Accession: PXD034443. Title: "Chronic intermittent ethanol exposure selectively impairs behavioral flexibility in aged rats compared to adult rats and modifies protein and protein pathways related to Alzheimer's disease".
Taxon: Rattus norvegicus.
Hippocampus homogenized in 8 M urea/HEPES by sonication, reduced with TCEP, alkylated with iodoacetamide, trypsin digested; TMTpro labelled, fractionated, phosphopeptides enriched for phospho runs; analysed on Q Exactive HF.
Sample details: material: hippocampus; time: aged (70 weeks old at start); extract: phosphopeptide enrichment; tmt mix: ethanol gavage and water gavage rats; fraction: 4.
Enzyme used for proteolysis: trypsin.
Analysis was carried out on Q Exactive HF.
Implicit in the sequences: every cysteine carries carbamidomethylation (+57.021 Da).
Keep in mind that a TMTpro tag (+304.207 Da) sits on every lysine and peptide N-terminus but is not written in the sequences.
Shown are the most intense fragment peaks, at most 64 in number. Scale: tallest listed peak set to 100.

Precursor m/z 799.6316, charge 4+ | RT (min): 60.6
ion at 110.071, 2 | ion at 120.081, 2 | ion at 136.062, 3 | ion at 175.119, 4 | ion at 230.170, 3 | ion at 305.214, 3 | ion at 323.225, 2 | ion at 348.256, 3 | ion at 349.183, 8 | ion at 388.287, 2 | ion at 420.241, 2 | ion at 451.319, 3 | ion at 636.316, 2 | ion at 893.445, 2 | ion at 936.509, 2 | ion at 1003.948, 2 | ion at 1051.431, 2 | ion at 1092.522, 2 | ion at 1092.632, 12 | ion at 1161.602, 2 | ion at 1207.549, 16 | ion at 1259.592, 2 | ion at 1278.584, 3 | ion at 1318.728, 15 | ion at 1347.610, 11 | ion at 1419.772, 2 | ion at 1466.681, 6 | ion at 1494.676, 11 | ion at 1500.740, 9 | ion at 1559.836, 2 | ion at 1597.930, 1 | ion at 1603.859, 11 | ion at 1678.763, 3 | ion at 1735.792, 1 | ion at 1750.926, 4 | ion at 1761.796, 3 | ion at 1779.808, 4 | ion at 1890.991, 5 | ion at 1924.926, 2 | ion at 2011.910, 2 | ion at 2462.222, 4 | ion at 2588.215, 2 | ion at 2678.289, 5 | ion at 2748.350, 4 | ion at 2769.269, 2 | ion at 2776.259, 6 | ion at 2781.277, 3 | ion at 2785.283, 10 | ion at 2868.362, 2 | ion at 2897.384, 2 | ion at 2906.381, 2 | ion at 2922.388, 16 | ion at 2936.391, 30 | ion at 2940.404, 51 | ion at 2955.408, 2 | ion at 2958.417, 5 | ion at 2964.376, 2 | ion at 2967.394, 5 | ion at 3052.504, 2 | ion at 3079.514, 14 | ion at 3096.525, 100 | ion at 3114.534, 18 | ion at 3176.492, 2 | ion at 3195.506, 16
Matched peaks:
mz,ion
175.119,y1
349.183,y3
1092.632,y7
1318.728,y9
1419.772,y10
1603.859,y12
1750.926,y13
2776.259,y22
420.241,b1
636.316,b3
1092.522,b7
1207.549,b8
1278.584,b9
1890.991,y15-H3PO4
2462.222,y20-H3PO4
2678.289,y22-H3PO4
1347.610,b10-H3PO4
1494.676,b11-H3PO4
1678.763,b13-H3PO4
1779.808,b14-H3PO4
3195.506,prec
120.081,Imm-F
305.214,cleaved tag
Peptide: DSEGRNEDAS[Phospho]FPSTPEPVKDSSR
Probability correct: 99%
Chemical formula: C118[13C]14H210N33[15N]4O52P
Monoisotopic mass: 3194.5014 Da
Explained intensity: 31%
Bonds covered: 12 of 22
Source protein: Reticulon-4 (Rtn4, Q9JK11)
Measured neutral mass: 3194.497 Da
Order not shown by the fragments: S2-E3, G4-E7, P12-S13, P15-E16, P17-D20